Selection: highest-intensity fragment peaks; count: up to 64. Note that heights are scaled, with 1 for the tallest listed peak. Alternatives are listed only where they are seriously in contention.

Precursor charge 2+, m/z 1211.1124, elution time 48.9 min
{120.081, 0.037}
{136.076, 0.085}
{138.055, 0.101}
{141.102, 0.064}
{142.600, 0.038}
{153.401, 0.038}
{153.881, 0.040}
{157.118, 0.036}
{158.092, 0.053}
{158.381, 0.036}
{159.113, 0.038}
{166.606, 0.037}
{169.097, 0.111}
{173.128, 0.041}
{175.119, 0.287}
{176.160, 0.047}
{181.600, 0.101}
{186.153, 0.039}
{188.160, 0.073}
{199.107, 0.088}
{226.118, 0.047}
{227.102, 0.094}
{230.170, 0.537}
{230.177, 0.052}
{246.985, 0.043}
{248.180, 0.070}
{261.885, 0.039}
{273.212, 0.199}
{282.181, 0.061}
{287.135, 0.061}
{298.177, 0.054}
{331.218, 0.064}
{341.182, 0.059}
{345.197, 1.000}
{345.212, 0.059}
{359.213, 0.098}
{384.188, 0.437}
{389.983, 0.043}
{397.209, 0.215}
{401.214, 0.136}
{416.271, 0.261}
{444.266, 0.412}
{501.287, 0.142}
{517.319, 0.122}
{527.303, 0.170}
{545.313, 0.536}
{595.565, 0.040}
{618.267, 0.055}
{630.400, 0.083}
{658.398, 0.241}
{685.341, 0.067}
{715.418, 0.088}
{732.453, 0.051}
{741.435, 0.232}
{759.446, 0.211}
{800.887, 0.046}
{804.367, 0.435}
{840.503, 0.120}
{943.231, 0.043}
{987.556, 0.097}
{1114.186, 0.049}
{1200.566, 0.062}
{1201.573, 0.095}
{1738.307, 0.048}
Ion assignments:
175.12	y1
401.21	y3
618.27	y5
804.37	y7
1200.57	y11
345.20	b1
444.27	b2
545.31	b3
658.40	b4
759.45	b5
987.56	b7
158.09	y1-NH3
287.14	y2-NH3
384.19	y3-NH3
527.30	b3-H2O
741.44	b5-H2O
840.50	b6-H2O
416.27	a2
517.32	a3
630.40	a4
141.10	AP-CO internal
169.10	AP internal
199.11	PE-CO internal
227.10	PE internal
282.18	PAL internal
397.21	PALD internal
136.08	imm. Y
230.17	whole tag
Candidates:
1) [+229.1629]-DVTLTVEYAPALDSVGC[+57.0215]PER - very strong
Molecular formula: C102[13C]4H170N25[15N]O36S
Monoisotopic mass: 2420.2096 Da
Intensity explained: 74%
Residues the ladder does not order: V6-E7, Y8-A9, P10-D13, S14-V15, G16-C17, P18-E19

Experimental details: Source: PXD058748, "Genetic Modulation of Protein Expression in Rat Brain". Material from Rattus norvegicus was analysed. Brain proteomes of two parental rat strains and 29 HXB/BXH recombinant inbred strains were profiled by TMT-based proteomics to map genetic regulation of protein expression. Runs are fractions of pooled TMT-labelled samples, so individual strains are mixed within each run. Enzyme used for proteolysis: trypsin. Recorded with HCD fragmentation (instrument: Orbitrap Fusion).